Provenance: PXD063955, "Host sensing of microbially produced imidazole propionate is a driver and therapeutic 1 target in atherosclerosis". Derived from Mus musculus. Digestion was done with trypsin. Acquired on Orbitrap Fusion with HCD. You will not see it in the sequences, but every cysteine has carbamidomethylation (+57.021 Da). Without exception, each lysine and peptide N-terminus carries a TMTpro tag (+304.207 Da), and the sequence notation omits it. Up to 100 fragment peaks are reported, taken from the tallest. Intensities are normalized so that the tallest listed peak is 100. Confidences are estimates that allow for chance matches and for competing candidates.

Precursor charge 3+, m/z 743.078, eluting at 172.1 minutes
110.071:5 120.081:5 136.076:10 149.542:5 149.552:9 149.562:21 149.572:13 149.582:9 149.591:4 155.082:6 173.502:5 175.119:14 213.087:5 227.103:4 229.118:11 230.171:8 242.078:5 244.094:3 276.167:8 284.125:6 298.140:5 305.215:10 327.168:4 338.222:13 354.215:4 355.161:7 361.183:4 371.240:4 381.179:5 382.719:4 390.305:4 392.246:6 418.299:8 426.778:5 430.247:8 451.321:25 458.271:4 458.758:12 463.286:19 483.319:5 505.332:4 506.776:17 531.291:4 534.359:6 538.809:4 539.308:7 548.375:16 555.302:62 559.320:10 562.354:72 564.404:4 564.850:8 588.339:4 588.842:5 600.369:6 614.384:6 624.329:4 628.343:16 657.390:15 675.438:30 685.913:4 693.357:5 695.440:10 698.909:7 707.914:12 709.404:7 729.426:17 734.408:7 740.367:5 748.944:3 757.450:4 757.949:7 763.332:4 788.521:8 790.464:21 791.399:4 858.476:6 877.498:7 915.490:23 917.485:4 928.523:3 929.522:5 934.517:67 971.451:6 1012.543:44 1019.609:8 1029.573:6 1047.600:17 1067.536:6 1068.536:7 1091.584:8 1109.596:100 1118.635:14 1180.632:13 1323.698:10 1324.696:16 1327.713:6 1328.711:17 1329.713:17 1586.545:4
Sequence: SAVLDSGLAPPGEAVTSPVR
Match probability: 0.99
PTMs: only the fixed ones | Intensity explained: 55% | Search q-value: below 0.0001 | Protein: MICAL-like protein 2 (Micall2, Q3TN34) | Residues: 816-835 | Taxon: Mus musculus | Measured neutral mass: 2226.212 Da | Order not fixed by the main ion series: A14-V15, P18-V19
Peak assignments:
internal PG	155.082
y1+	175.119
internal LD	229.118
internal PGE	284.125
whole tag	305.215
y3-NH3+	354.215
internal PGEA	355.161
y3+	371.240
internal PPGE	381.179
b1+	392.246
y4+	458.271
b2+	463.286
y10++	506.776
a3+	534.359
y11++	555.302
y5+	559.320
b3+	562.354
b4+	675.438
y7+	729.426
b5+	790.464
y8+	858.476
b6+	877.498
y9+	915.490
b7+	934.517
y10+	1012.543
a8+	1019.609
b8+	1047.600
y11-H2O+	1091.584
y11+	1109.596
b9+	1118.635
y12+	1180.632